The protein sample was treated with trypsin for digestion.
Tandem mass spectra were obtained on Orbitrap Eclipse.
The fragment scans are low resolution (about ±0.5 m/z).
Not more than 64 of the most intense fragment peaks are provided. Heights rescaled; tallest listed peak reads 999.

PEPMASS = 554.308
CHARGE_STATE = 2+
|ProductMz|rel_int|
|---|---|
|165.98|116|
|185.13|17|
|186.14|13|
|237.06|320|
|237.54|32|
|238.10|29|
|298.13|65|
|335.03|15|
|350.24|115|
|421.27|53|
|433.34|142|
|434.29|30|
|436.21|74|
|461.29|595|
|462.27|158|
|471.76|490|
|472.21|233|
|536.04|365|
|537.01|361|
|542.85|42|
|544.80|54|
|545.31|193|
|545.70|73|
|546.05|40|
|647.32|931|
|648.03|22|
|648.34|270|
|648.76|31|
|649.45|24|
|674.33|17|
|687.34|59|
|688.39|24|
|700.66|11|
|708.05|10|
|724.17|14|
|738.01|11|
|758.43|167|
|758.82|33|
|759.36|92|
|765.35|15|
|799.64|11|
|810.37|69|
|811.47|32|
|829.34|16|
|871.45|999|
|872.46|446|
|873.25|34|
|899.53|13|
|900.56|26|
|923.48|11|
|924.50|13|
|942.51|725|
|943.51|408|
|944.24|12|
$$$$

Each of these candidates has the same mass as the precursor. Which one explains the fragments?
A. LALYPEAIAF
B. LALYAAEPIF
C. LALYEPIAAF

A = LALYPEAIAF.

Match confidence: 0.99
Marked peaks:
871.45 → b8+
647.32 → y6+
942.51 → b9+
461.29 → b4+
872.46 → b8+ M+1
943.51 → b9+ M+1
237.06 → y2+
545.31 → p-H2O++
758.43 → b7+
462.27 → b4+ M+1
433.34 → a4+
165.98 → y1+
350.24 → y3+
810.37 → y7+
298.13 → b3+
687.34 → b6+
421.27 → y4+
811.47 → y7+ M+1
688.39 → b6+ M+1
185.13 → b2+
924.50 → b9-H2O+